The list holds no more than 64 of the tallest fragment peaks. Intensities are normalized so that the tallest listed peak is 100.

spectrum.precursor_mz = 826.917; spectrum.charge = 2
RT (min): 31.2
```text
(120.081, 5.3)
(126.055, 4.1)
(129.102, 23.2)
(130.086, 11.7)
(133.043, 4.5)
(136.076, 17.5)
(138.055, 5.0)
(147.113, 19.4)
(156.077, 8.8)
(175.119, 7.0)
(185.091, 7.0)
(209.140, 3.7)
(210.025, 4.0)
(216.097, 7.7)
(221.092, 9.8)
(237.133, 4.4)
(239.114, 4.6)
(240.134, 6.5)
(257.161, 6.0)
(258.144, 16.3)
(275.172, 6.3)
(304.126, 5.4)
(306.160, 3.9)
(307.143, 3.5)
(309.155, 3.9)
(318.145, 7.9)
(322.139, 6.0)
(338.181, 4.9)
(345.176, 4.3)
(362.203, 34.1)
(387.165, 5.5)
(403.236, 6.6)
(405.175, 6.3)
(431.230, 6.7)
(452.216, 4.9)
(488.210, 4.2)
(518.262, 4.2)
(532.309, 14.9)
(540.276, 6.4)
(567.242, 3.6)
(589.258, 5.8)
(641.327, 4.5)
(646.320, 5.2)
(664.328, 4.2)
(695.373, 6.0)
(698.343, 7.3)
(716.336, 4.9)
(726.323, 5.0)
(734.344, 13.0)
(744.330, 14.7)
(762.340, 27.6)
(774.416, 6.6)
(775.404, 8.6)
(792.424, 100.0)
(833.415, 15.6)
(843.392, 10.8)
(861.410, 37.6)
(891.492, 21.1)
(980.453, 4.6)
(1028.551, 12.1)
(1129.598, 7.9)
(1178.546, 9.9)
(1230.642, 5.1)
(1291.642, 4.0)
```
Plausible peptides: {"YGTTTTHVPYGISQK": "99%"}
Monoisotopic mass: 1651.8206 Da
Bonds covered: 13 of 14
Measured neutral mass: 1651.819 Da
Labelled peaks: y1-H2O = 129.102, y1-NH3 = 130.086, immonium Y = 136.076, y1 = 147.113, internal HV-CO = 209.140, internal SQ = 216.097, b2 = 221.092, internal HV = 237.133, internal TH = 239.114, y2-H2O = 257.161, y2-NH3 = 258.144, y2 = 275.172, b3-H2O = 304.126, internal PYG = 318.145, b3 = 322.139, internal THV = 338.181, y3-NH3 = 345.176, y3 = 362.203, b4-H2O = 405.175, internal PYGI = 431.230, internal PYGIS = 518.262, y5 = 532.309, b12++ = 646.320, y6 = 695.373, a7 = 734.344, b7-H2O = 744.330, b7 = 762.340, y7-H2O = 774.416, y7-NH3 = 775.404, y7 = 792.424, a8 = 833.415, b8-H2O = 843.392, b8 = 861.410, y8 = 891.492, y9 = 1028.551, y10 = 1129.598, b11 = 1178.546, y11 = 1230.642, b12 = 1291.642

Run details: The origin of the sample is Ovis aries. Sample conditions: strain: hair sheep. Digestion of the proteins employed trypsin. Run on Q Exactive Plus.